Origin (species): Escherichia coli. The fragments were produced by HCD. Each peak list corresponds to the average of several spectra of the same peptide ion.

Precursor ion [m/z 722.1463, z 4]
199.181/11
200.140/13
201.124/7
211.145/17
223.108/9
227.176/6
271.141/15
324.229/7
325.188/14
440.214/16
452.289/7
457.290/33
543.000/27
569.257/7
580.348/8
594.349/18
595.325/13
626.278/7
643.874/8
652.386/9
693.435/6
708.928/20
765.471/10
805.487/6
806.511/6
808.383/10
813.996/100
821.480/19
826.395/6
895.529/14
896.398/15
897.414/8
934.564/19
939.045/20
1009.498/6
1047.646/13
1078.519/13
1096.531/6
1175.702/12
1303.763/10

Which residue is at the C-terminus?
R (arginine).

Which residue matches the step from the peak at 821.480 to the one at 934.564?
The match is leucine or isoleucine (L/I): gap 113.084, residue mass 113.084.

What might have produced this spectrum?
AAQPQVDEGLSYPLLQQLLVQHPGKR
Estimated probability: 0.99

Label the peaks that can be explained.
457.290	y4
594.349	y5
821.480	y7
934.564	y8
1047.646	y9
1175.702	y10
1303.763	y11
652.386	y11(2+)
708.928	y12(2+)
765.471	y13(2+)
813.996	y14(2+)
543.000	y14(3+)
895.529	y15(2+)
939.045	y16(2+)
271.141	b3
595.325	b6
1009.498	b10
1096.531	b11
643.874	y11-17(2+)
805.487	y14-17(2+)
1078.519	b11-18
199.181	int LL-28
201.124	int LS
211.145	int PL
227.176	int LL
324.229	int PLL
325.188	int PQV
440.214	int PQVD
452.289	int PLLQ
569.257	int PQVDE
580.348	int PLLQQ
626.278	int PQVDEG
693.435	int PLLQQL

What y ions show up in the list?
y4, y5, y7, y8, y9, y10, y11, y12, y13, y14, y15 and y16.

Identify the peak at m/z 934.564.
The annotation at m/z 934.564 is y8, which stands for the last 8 residues (LVQHPGKR), charge 1+.

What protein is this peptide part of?
Bifunctional aspartokinase/homoserine dehydrogenase 2 (metL, P00562), residues 162 to 187.